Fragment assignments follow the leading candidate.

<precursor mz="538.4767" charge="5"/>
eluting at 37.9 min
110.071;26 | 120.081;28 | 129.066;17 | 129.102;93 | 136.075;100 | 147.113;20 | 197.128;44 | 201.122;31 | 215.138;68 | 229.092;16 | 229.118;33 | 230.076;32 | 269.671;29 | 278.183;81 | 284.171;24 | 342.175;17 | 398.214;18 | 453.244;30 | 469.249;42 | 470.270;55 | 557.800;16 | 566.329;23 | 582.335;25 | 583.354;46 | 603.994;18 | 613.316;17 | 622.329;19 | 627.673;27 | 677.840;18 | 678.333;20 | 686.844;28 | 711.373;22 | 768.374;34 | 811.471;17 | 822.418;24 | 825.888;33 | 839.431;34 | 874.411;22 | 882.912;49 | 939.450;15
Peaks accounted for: y1+ +K at 147.113; y2+ +H at 284.171; y3+ +N at 398.214; y4+ +A at 469.249; y5+ +I at 582.335; y6+ +E at 711.373; y7+ +Q at 839.431; y9++ +FK at 557.800; y10++ +E at 622.329; y11++ +E at 686.844; y12++ +Y at 768.374; y13++ +D at 825.888; y14++ +N at 882.912; y15++ +I at 939.450; b4+ at 470.270; b5+ +I at 583.354; b7+ +VE at 811.471; y1-H2O+ at 129.102; y7-NH3+ at 822.418; y10-H2O++ at 613.316; y11-H2O++ at 677.840; y11-NH3++ at 678.333; b4-NH3+ at 453.244; b5-NH3+ at 566.329; internal VE-CO at 201.122; internal NN at 229.092; internal VE at 229.118; internal ND at 230.076; internal NNI at 342.175; imm H at 110.071; imm F at 120.081; imm Y at 136.075
Peptide candidates:
* LKNNIVEINDYEEFKQEIANHK (firm)
PTMs: none
Elemental formula: C119H186N32O39
Theoretical neutral mass: 2687.3555 Da
Error: -3.1 ppm
Bond coverage: 16 of 21
Residues whose order the peaks leave open: L1-N4, V6-E7, F14-K15

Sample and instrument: Proteins were digested with trypsin. Instrument: Orbitrap Exploris 480, HCD.